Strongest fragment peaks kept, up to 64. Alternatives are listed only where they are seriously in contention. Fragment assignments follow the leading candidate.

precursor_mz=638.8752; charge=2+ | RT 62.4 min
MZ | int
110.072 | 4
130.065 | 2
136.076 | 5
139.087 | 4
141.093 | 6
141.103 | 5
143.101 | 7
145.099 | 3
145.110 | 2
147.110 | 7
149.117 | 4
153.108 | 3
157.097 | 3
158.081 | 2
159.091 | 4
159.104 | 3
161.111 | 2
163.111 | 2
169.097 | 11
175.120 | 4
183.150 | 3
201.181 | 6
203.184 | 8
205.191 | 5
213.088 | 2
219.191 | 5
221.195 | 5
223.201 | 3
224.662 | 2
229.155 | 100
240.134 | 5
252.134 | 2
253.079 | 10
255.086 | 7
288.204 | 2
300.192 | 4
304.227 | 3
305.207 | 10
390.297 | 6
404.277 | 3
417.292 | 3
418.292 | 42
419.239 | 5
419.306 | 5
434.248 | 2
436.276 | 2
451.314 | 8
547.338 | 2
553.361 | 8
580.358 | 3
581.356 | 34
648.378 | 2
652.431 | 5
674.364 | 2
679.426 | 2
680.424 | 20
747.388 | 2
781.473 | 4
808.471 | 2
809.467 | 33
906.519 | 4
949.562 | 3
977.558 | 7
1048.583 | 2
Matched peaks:
229.155 y2
300.192 y3
418.292 b1
581.356 b2
680.424 b3
809.467 b4
906.519 b5
977.558 b6
1048.583 b7
390.297 a1
553.361 a2
652.431 a3
781.473 a4
949.562 a6
141.103 internal PA-28
169.097 internal PA
240.134 internal PAA
136.076 immonium Y
Top candidate: (+304.21)-LYVEPAAPL, almost certain, 99%
Modifications: an iTRAQ 8-plex tag on the N-terminus; Formula: C54[13C]7H97N12[15N]O16; Calculated mass: 1275.7381 Da; Precursor mass error: -1.8 ppm; Explained intensity: 63%; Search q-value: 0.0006; Precursor neutral mass: 1275.736 Da; Residues whose order the peaks leave open: P8-L9

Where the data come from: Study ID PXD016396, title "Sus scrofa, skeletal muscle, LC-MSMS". Species of origin: Sus scrofa domesticus. The sample: run type: fraction series; strain: Duroc x Landrace x Large White crossbred; material: longissimus dorsi skeletal muscle; multiplexed diets: control (1.31% lysine), lysine deficiency (0.83% lysine), lysine rescue, pooled reference; fraction: 14. Protein cleavage by trypsin. How were the spectra acquired? On Orbitrap Fusion, using HCD.